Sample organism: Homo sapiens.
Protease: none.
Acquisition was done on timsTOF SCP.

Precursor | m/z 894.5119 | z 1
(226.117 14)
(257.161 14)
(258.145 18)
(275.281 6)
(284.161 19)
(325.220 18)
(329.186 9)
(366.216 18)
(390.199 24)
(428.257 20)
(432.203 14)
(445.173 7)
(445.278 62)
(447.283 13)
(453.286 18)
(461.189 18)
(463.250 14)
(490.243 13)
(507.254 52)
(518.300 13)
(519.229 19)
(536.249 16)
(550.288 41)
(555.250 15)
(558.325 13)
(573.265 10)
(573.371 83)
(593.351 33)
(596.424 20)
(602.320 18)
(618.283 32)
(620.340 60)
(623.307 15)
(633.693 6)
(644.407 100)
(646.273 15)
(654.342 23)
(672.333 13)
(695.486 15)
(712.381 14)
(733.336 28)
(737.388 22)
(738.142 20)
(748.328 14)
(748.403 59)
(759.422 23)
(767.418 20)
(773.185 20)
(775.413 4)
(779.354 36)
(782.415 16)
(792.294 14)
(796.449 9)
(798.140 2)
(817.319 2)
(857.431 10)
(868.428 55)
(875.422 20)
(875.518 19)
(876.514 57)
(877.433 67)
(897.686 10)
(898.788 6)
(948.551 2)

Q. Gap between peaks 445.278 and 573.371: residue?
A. Gap of 128.093 observed, consistent with residue mass 128.095 for lysine (K).

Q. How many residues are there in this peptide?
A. The peptide has 8 residues.

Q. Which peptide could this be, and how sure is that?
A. SYAKGLQK
Confidence in the match: 99%
Competing matches: none

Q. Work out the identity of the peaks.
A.
644.407 y6
573.371 y5
445.278 y4
620.340 b6
748.403 b7
507.254 b5
428.257 y4-NH3
602.320 b6-H2O
257.161 y2-H2O

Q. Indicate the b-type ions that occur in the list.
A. b5, b6 and b7.

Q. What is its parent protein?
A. Nostrin (NOSTRIN, Q8IVI9), residues 44 to 51.

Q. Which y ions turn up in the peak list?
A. y4, y5 and y6.

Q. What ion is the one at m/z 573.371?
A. You are looking at y5 at m/z 573.371, which corresponds to the last 5 residues (KGLQK), charge 1+.